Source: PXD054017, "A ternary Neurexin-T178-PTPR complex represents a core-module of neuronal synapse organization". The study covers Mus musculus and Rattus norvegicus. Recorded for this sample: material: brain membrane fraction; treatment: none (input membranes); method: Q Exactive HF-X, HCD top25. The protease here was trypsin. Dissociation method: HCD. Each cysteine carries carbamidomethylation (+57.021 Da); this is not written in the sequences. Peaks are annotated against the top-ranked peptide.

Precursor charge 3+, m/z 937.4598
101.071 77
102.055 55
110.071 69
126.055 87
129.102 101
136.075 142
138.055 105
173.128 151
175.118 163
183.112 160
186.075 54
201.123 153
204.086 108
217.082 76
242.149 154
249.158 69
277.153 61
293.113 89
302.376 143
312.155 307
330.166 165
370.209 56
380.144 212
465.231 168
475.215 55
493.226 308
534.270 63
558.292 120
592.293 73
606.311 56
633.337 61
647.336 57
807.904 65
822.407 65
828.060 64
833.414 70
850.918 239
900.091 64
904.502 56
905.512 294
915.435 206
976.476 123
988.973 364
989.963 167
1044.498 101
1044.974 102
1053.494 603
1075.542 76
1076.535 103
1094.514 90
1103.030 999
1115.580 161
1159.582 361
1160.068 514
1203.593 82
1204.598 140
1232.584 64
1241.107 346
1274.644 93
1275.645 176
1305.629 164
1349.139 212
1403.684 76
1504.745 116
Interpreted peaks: y1 at 175.118; y5 at 647.336; y6 at 833.414; y9 at 1115.580; y9++ at 558.292; y13++ at 822.407; y14++ at 850.918; y15++ at 915.435; y16++ at 988.973; y17++ at 1053.494; y18++ at 1103.030; y20++ at 1241.107; y21++ at 1305.629; y22++ at 1349.139; b2 at 201.123; b3 at 330.166; b4 at 493.226; b5 at 606.311; y17-H2O++ at 1044.498; y17-NH3++ at 1044.974; y18-NH3++ at 1094.514; y20-NH3++ at 1232.584; b2-H2O at 183.112; b3-H2O at 312.155; b4-H2O at 475.215; a2 at 173.128; a4 at 465.231; internal-SE at 217.082; internal-YI-CO at 249.158; internal-YI at 277.153; internal-EY at 293.113; internal-SEY at 380.144; imm E at 102.055; imm Y at 136.075
Best candidate: ISEYIVEFEGNREEPGKWEELTR - 0.99
PTMs: none
Elemental formula: C125H188N32O42
Calculated monoisotopic mass: 2809.3559 Da
Cleavages seen: 14 of 22
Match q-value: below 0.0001
Observed mass: 2809.358 Da
Probably mixed in: LQQTQAQVDEVVDIMR (2+, m/z 936.98): b2 at 242.149; b3 at 370.209; y4 at 534.270; y5 at 633.337; y8 at 976.476; y9 at 1075.542; y10 at 1203.593; y11 at 1274.644